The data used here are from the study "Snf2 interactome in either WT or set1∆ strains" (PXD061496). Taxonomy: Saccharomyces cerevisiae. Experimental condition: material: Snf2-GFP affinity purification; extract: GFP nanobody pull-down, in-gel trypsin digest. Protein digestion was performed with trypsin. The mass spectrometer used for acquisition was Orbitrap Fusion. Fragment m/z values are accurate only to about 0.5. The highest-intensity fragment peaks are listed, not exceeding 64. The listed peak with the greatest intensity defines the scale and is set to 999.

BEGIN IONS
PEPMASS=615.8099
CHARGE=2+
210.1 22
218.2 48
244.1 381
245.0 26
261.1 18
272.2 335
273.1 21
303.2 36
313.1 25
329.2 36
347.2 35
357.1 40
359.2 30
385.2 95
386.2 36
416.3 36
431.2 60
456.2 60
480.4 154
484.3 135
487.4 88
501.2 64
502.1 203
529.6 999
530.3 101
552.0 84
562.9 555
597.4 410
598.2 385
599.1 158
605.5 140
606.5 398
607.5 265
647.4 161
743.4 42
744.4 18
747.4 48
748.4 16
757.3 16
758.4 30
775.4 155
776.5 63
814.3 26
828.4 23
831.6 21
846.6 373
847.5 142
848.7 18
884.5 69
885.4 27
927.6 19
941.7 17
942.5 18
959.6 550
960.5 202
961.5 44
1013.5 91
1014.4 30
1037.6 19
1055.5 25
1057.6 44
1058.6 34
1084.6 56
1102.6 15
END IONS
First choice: D[Carbamidomethyl]VLAQYHEAK
Est. probability: 75%
Also possible: [Carbamidomethyl]-DVLAQYHEAK 10%
The peaks do not settle the modification site.
From protein: Transcription regulatory protein SNF6 (SNF6, P18888); Species: Saccharomyces cerevisiae; Precursor neutral mass: 1229.605 Da
Matched peaks (first sequence):
- y2, 218.2
- a2, 244.1
- b2, 272.2
- y3-H2O, 329.2
- y3, 347.2
- b3, 385.2
- b4, 456.2
- y8 2+, 480.4
- y4, 484.3
- precursor-H2O 2+, 606.5
- y5, 647.4
- b6, 747.4
- b6 iso1, 748.4
- y6-NH3, 758.4
- y6, 775.4
- y6 iso1, 776.5
- y7-H2O, 828.4
- y7, 846.6
- y7 iso1, 847.5
- b7, 884.5
- b7 iso1, 885.4
- y8, 959.6
- y8 iso1, 960.5
- b8, 1013.5
- b8 iso1, 1014.4
- b9, 1084.6